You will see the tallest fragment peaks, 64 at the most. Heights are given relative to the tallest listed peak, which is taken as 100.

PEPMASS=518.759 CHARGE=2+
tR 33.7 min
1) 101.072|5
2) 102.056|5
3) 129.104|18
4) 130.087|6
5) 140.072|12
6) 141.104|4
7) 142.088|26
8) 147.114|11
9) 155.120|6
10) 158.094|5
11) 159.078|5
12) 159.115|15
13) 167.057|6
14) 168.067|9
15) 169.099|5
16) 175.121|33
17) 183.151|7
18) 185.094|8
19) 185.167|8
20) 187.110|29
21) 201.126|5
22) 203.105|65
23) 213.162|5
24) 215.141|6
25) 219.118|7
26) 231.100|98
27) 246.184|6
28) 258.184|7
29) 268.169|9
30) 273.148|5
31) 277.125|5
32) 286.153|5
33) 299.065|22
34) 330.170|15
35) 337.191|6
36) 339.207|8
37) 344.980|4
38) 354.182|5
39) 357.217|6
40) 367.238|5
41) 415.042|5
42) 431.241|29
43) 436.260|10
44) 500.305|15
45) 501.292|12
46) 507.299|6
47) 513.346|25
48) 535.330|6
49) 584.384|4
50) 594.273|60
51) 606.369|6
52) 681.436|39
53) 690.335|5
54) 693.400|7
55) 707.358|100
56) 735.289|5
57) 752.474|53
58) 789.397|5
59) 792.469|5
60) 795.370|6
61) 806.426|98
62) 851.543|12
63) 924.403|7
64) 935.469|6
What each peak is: 175.121 [y1]; 431.241 [y4]; 594.273 [y5]; 707.358 [y6]; 354.182 [y6++]; 806.426 [y7]; 935.469 [y8]; 231.100 [b2]; 330.170 [b3]; 158.094 [y1-NH3]; 286.153 [y2-NH3]; 690.335 [y6-NH3]; 789.397 [y7-NH3]; 203.105 [a2]; 185.167 [int. VL-CO]; 213.162 [int. VL]; 277.125 [int. LM(diox)]; 101.072 [immonium Q]; 102.056 [immonium E]
Sequences that fit:
#1 TEVLM(diox)GAQR	0.90
Formula: C41H73N13O16S; Bonds covered: 6 of 8; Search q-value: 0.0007; Measured neutral mass: 1035.503 Da; Stretches of unproven order: G6-Q8

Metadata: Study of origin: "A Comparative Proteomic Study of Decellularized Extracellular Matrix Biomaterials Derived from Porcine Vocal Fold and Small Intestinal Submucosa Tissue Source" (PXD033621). Source species: Sus scrofa. Vocal fold dECM made by NaCl lysis, nuclease and isopropanol washes, then cryomilling. Lysates run as a single stacking gel band, reduced with DTT, alkylated with iodoacetic acid, trypsin digested. Nano-LC C18 3 h gradient, Orbitrap Fusion, HCD top speed. The sample: material: small intestinal submucosa; treatment: decellularized (commercial). Digestion was done with trypsin. Spectra from Orbitrap Fusion.